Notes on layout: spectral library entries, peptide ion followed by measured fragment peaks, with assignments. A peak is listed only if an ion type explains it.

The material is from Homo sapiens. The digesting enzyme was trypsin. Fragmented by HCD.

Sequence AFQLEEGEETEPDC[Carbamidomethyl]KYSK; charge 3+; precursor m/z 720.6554
> 101.071:420 <immonium Q>
> 102.055:360 <immonium E>
> 120.081:831 <immonium F>
> 129.102:236 <y1-H2O>
> 136.076:450 <immonium Y>
> 147.113:100 <y1>
> 159.076:129 <EG-CO internal>
> 187.072:242 <EG internal>
> 191.118:999 <a2>
> 213.088:173 <PD internal>
> 215.140:192 <LE-CO internal>
> 219.113:487 <b2>
> 231.096:122 <ET internal>
> 234.145:127 <y2>
> 241.082:133 <EE-H2O internal>
> 242.149:122 <QL internal>
> 243.132:107 <LE internal>
> 259.091:201 <EE internal>
> 276.134:174 <FQ internal>
> 316.116:100 <EEG internal>
> 347.172:481 <b3>
> 449.211:210 <y7++>
> 501.214:108 <PDC[Carbamidomethyl]K internal>
> 685.333:192 <y5>
> 777.320:173 <y13-H2O++>
> 786.331:322 <y13++>
> 841.848:167 <y14-H2O++>
> 850.849:509 <y14++>
> 879.402:108 <y7-H2O>
> 897.414:889 <y7>
> 907.397:699 <y15++>
> 962.414:255 <y16-H2O++>
> 962.913:538 <y16-NH3++>
> 971.422:277 <y16++>
> 1026.452:161 <y8>
> 1127.504:209 <y9>
> 1256.540:185 <y10>
Confidence: secure

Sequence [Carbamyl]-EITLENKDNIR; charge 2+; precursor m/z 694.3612
> 145.061:214 <a1>
> 158.092:46 <y1-NH3>
> 173.056:913 <b1>
> 175.119:287 <y1>
> 187.144:212 <IT-CO internal>
> 197.128:97 <IT-H2O internal>
> 215.139:340 <IT internal>
> 243.134:109 <LE internal>
> 243.145:68 <NK internal>
> 258.145:82 <a2>
> 286.139:383 <b2>
> 288.203:45 <y2>
> 326.171:113 <TLE-H2O internal>
> 344.181:89 <TLE internal>
> 369.176:362 <b3-H2O>
> 387.186:221 <b3>
> 402.245:341 <y3>
> 435.724:110 <y7-H2O++>
> 444.729:82 <y7++>
> 482.259:85 <b4-H2O>
> 501.271:163 <y8++>
> 517.272:241 <y4>
> 543.285:105 <y9-NH3++>
> 551.795:318 <y9++>
> 608.338:167 <y10++>
> 645.367:187 <y5>
> 685.849:120 <precursor-NH3++>
> 742.386:70 <y6-NH3>
> 759.409:574 <y6>
> 870.442:110 <y7-H2O>
> 871.425:130 <y7-NH3>
> 888.451:999 <y7>
> 984.509:70 <y8-NH3>
> 1001.535:676 <y8>
> 1084.575:54 <y9-H2O>
> 1085.554:79 <y9-NH3>
> 1102.583:890 <y9>
> 1215.671:88 <y10>
Confidence: secure

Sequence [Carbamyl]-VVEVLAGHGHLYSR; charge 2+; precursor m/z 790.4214
> 110.072:314 <immonium H>
> 115.087:222 <a1>
> 136.076:325 <immonium Y>
> 143.082:494 <b1>
> 175.119:346 <y1>
> 195.088:53 <GH internal>
> 201.123:195 <VE-CO internal>
> 229.118:503 <VE internal>
> 242.150:784 <b2>
> 262.150:119 <y2>
> 328.187:289 <VEV internal>
> 371.192:999 <b3>
> 425.214:119 <y3>
> 435.223:54 <y7++>
> 463.733:145 <y8++>
> 470.261:415 <b4>
> 499.253:65 <y9++>
> 538.301:73 <y4>
> 555.796:155 <y10++>
> 583.346:63 <b5>
> 605.327:115 <y11++>
> 675.360:125 <y5>
> 732.377:403 <y6>
> 869.438:150 <y7>
> 926.458:571 <y8>
> 997.497:752 <y9>
> 1110.583:630 <y10>
> 1209.652:165 <y11>
> 1338.697:182 <y12>
Confidence: secure